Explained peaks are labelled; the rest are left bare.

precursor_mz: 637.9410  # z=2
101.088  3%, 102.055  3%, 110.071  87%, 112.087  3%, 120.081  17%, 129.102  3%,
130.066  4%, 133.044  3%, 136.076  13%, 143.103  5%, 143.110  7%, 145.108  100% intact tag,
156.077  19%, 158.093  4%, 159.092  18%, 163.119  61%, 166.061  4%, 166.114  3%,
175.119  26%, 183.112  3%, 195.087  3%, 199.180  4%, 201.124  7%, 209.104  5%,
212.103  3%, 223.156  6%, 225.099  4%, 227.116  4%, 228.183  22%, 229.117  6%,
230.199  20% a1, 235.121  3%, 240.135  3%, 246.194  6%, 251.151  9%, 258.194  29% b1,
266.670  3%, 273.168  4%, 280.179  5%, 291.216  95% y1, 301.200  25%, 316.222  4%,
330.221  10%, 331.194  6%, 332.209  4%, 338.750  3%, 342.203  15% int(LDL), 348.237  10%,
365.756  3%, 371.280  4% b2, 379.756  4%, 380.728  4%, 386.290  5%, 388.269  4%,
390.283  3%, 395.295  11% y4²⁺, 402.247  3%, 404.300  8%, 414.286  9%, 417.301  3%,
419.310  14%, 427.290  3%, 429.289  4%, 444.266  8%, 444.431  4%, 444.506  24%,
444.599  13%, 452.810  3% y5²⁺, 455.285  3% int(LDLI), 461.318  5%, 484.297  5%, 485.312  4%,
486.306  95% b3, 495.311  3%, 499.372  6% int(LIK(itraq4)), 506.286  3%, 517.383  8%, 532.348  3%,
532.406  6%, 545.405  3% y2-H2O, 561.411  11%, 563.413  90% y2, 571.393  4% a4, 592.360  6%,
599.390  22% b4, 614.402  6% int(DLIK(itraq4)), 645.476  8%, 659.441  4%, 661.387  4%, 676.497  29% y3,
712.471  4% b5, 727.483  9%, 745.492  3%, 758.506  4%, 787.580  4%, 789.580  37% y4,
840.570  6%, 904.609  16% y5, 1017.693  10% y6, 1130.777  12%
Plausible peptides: {"(itraq4)-ILDLIK(itraq4)K(itraq4)": "likely, 80%", "(itraq4)-LIDLLK(itraq4)K(itraq4)": "unlikely, 15%"}
Precursor neutral mass: 1273.867 Da

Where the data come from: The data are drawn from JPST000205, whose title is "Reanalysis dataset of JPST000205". The sample is from Homo sapiens. iTRAQ 4-plex labelled peptides from HCT116 clones, SCX fractionation, reversed-phase LC-MS/MS on LTQ Orbitrap Velos with HCD (and CID) fragmentation. Experimental condition: strain: HCT116; material: cells; health: colorectal cancer; itraq mix: metastatic clone (116, 117) vs non-metastatic parent clone (114, 115). Digested with trypsin. Source instrument: LTQ Orbitrap Velos.